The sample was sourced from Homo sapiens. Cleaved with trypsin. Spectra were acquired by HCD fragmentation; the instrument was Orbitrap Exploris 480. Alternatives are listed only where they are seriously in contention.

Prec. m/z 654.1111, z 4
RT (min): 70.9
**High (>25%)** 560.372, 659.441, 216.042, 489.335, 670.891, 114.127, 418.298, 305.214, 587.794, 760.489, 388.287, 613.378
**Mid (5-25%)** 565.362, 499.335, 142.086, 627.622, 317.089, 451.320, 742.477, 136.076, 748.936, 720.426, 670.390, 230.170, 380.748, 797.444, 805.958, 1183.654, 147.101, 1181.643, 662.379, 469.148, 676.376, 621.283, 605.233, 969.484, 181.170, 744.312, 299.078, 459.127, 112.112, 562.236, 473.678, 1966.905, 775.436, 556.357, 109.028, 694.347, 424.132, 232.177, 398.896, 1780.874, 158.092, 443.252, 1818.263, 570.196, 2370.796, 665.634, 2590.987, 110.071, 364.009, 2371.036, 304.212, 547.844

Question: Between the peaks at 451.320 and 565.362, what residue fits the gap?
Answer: Taking the difference yields 114.042, in agreement with asparagine (N), residue mass 114.043.

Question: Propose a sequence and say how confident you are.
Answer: [+304.2071]-LAAVTY[+79.9663]NGVDNNK[+304.2071]NK[+304.2071]
Assignment confidence: 0.99

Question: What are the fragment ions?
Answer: 136.08 imm. Y; 216.04 imm. Y(ph); 305.21 cleaved tag; 418.30 b(1); 451.32 y(1); 459.13 internal-TY[+79.9663]N; 489.34 b(2); 499.34 y(3)^2+; 547.84 y(4)-NH3^2+; 556.36 y(4)^2+; 560.37 b(3); 565.36 y(2); 613.38 y(5)^2+; 659.44 b(4); 662.38 y(6)-NH3^2+; 670.89 y(6)^2+; 720.43 y(7)^2+; 742.48 b(5)-H2O; 748.94 y(8)^2+; 760.49 b(5); 775.44 internal-NNK[+304.2071]N; 797.44 y(9)-NH3^2+; 805.96 y(9)^2+; 969.48 y(11)-NH3^2+

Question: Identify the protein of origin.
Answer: Septin-7 (SEPTIN7, Q16181), residues 314 to 328.

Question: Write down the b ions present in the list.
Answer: b1, b2, b3, b4 and b5.

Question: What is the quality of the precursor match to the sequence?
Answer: Calc. m/z 654.1109, error +0.3 ppm.